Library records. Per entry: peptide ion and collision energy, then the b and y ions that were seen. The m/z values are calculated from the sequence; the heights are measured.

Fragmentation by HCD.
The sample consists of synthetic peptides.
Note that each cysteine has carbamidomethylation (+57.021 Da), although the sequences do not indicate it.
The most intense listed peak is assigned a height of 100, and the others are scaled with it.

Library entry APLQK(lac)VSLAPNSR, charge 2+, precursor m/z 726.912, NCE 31
169.097	68	b2
175.119	92	y1
282.181	12	b3
376.194	4	y3
410.240	15	b4
473.247	53	y4
539.319	27	b10++
544.284	54	y5
586.325	10	y10++
596.340	5	b11++
610.356	33	b5
639.856	3	b12++
642.867	4	y11++
657.368	30	y6
691.394	16	y12++
709.424	40	b6
744.400	100	y7
796.456	5	b7
843.468	44	y8
1043.584	47	y9
1171.643	16	y10
1284.727	25	y11

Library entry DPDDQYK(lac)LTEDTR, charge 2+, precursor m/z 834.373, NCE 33
175.119	100	y1
213.087	19	b2
276.167	43	y2
328.114	23	b3
391.194	13	y3
443.141	13	b4
621.284	34	y5
734.368	46	y6
934.484	46	y7
1097.547	36	y8
1225.606	15	y9
1340.633	18	y10

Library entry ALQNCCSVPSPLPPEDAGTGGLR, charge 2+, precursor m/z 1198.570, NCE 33
175.119	8	y1
313.187	3	b3
402.246	3	y4
427.230	4	b4
587.261	5	b5
631.352	21	y7
746.379	3	y8
972.474	6	y10
1069.527	72	y11
1279.664	15	y13
1366.696	6	y14
1463.749	100	y15
1649.849	3	y17